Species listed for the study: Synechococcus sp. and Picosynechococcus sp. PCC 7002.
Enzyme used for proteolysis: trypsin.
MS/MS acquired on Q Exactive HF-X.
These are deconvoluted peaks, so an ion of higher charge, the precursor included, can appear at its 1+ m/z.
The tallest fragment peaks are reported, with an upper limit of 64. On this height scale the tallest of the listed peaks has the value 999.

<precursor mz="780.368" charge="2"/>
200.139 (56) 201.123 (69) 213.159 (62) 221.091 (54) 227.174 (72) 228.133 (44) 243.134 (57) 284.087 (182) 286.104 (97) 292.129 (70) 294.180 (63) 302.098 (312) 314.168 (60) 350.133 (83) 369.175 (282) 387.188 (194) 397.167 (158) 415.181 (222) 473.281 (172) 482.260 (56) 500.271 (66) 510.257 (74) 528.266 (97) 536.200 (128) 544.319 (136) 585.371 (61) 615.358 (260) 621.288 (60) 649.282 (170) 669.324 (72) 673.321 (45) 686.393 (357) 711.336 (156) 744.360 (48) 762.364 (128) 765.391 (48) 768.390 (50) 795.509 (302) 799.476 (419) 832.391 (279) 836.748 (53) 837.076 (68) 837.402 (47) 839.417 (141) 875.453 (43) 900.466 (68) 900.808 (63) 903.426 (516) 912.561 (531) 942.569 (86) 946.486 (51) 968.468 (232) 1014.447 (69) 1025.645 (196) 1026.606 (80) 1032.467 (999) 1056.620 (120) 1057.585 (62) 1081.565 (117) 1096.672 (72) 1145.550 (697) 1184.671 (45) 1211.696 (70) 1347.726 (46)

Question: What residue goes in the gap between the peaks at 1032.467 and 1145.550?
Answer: A gap of 113.083 fits leucine or isoleucine (L/I), residue mass 113.084.

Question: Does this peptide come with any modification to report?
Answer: Yes, list oxidation on M10.

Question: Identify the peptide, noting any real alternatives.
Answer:
#1 EGDIIEAYEM(+15.99)VFK - 0.99

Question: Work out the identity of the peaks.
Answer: 1032.467 -> y8, 1145.550 -> y9, 903.426 -> y7, 302.098 -> b3, 832.391 -> y6, 968.468 -> y8-CH4SO, 415.181 -> b4, 387.188 -> a4, 284.087 -> b3-H2O, 397.167 -> b4-H2O, 528.266 -> b5, 510.257 -> b5-H2O, 669.324 -> y5, 500.271 -> a5, 294.180 -> y2, 314.168 -> int IEA, 768.390 -> y6-CH4SO

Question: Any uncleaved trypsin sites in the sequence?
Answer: None present.

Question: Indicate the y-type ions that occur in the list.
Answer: y2, y5, y6, y7, y8 and y9.

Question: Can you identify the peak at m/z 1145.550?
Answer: The peak at m/z 1145.550 is y9: the last 9 residues (IEAYEMVFK), charge 1+.